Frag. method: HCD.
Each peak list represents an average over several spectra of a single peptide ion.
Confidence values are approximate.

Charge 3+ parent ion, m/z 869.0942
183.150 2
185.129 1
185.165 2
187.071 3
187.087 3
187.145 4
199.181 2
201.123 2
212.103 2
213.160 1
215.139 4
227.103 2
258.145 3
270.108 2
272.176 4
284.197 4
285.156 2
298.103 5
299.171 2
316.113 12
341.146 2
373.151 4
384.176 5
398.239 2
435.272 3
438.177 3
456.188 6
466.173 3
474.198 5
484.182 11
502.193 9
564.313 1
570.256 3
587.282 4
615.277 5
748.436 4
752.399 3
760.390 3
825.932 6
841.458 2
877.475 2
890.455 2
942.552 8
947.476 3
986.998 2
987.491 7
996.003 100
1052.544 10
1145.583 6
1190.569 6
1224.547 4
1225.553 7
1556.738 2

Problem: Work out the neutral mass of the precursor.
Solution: From (m/z − 1.00728) × 3 we get 2604.261 Da.

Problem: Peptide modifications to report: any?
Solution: Nope.

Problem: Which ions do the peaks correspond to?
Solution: 435.272 (y3 +FLR), 564.313 (y4 +E), 748.436 (y6 +AI), 877.475 (y7 +E), 752.399 (y13^2+), 825.932 (y14^2+ +F), 890.455 (y15^2+ +E), 947.476 (y16^2+ +N), 996.003 (y17^2+ +P), 1052.544 (y18^2+ +I), 1145.583 (y19^2+ +W), 187.071 (b2 +EG), 316.113 (b3 +E), 502.193 (b4 +W), 615.277 (b5 +I), 986.998 (y17-H2O^2+), 987.491 (y17-NH3^2+), 298.103 (b3-H2O), 484.182 (b4-H2O), 474.198 (a4), 587.282 (a5), 185.129 (int(AI)), 212.103 (int(PN)), 341.146 (int(PNE)), 373.151 (int(GEW))

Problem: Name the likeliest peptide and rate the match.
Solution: EGEWIPNEFGGRENLEAIEFLR
Posterior probability: 99%

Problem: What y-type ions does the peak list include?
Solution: y3, y4, y6, y7, y13, y14, y15, y16, y17, y18 and y19.

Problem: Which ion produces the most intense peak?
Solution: The peak at m/z 996.003 is y17^2+: the last 17 residues (PNEFGGRENLEAIEFLR), charge 2+.

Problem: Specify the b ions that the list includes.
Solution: b2, b3, b4 and b5.